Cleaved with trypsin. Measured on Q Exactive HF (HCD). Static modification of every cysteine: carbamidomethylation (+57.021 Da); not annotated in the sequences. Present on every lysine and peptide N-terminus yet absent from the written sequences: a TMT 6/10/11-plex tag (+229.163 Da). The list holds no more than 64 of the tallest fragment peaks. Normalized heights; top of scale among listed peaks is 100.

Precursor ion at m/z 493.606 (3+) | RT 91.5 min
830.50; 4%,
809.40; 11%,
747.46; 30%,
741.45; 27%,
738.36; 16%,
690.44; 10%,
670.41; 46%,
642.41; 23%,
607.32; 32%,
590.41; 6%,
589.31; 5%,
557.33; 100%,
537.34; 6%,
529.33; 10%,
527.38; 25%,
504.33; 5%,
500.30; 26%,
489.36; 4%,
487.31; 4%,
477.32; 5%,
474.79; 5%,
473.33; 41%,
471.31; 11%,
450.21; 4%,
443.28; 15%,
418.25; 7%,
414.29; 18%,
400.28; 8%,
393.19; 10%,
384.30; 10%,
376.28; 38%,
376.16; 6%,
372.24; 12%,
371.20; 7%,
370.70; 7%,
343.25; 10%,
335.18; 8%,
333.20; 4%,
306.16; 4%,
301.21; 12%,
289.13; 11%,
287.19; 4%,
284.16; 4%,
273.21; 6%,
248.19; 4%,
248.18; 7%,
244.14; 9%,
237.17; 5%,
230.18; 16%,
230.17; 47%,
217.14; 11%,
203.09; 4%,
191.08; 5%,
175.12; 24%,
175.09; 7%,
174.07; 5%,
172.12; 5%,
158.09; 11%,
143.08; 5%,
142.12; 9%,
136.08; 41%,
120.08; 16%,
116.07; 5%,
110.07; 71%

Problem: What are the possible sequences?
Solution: AAAGGLAMLTSMR
P(correct): 99%

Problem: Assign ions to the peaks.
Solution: 175.12 (y1 +R), 306.16 (y2 +M), 393.19 (y3 +S), 607.32 (y5 +LT), 738.36 (y6 +M), 809.40 (y7 +A), 301.21 (b1 +A), 372.24 (b2 +A), 443.28 (b3 +A), 500.30 (b4 +G), 557.33 (b5 +G), 670.41 (b6 +L), 741.45 (b7 +A), 158.09 (y1-17), 289.13 (y2-17), 376.16 (y3-17), 589.31 (y5-18), 273.21 (a1), 529.33 (a5), 642.41 (a6), 230.17 (intact tag)

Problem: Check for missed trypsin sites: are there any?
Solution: No site was missed.

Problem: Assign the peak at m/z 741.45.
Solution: The peak at m/z 741.45 is b7: the first 7 residues (AAAGGLA), charge 1+.

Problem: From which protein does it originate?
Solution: Protein unc-45 homolog A (UNC45A, Q9H3U1), residues 837 to 849.

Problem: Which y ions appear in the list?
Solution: y1, y2, y3, y5, y6 and y7.